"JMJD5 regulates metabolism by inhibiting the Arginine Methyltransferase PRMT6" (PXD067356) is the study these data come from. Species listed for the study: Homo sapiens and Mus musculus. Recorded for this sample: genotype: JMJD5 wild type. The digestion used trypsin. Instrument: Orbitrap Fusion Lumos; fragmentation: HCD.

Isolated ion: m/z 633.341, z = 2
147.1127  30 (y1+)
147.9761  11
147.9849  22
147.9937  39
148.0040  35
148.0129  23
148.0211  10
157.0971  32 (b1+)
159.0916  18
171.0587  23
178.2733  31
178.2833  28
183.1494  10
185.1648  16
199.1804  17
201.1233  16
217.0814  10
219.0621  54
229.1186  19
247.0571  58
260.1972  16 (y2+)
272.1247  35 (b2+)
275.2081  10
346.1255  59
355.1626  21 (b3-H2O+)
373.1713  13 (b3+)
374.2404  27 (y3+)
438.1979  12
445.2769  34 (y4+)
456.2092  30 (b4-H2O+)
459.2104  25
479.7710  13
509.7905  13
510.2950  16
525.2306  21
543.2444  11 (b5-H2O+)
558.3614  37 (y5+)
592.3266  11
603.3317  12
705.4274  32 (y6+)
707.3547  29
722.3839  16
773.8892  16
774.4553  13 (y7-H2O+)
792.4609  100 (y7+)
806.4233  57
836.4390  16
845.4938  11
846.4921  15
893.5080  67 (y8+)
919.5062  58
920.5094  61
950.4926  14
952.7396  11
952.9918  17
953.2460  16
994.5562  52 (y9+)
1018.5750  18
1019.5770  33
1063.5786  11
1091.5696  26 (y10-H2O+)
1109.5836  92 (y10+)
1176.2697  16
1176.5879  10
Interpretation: (carb)-IDTTSFLANLK
Estimated probability: 0.90
Mods: carbamylation on the N-terminus; Molecular formula: C56H92N14O19; Share of listed intensity explained: 39%; Cleavages seen: 10 of 10; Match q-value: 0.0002; Source protein: Outer kinetochore KNL1 complex subunit KNL1 (KNL1, Q8NG31); Position in protein: 203-213; Species: Homo sapiens; Observed mass: 1264.667 Da; Order taken from the database: none